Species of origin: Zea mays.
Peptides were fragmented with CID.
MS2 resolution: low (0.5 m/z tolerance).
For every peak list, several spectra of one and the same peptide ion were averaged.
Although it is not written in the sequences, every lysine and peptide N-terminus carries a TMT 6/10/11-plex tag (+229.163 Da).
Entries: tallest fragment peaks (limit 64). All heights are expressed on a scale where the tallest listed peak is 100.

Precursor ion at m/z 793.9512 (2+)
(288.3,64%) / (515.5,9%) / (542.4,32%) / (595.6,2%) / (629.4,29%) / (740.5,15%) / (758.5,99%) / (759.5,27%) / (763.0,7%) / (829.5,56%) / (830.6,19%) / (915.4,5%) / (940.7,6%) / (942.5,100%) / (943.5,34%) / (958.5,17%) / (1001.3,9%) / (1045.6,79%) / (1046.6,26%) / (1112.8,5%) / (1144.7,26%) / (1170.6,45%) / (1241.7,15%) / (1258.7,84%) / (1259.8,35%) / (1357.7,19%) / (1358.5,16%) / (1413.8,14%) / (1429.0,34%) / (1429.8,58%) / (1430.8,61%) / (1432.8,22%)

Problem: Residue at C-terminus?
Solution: It is arginine (R).

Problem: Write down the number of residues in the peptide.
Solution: Residue count: 12.

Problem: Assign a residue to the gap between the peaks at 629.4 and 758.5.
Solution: The separation is 129.1, consistent with glutamate (E) at residue mass 129.0.

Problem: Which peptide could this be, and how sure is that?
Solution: VNVSELAVEELR
Estimated confidence: 99%

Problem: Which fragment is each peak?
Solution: 288.3 -> y2; 542.4 -> b3; 629.4 -> b4; 740.5 -> b5-H2O; 758.5 -> b5; 759.5 -> b5 M+1; 829.5 -> y7; 830.6 -> y7 M+1; 940.7 -> y8-H2O; 942.5 -> b7; 943.5 -> b7 M+1; 958.5 -> y8; 1045.6 -> y9; 1046.6 -> y9 M+1; 1144.7 -> y10; 1170.6 -> b9; 1241.7 -> y11-NH3; 1258.7 -> y11; 1259.8 -> y11 M+1

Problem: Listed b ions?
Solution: b3, b4, b5, b7 and b9.

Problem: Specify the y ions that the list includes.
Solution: y2, y7, y8, y9, y10 and y11.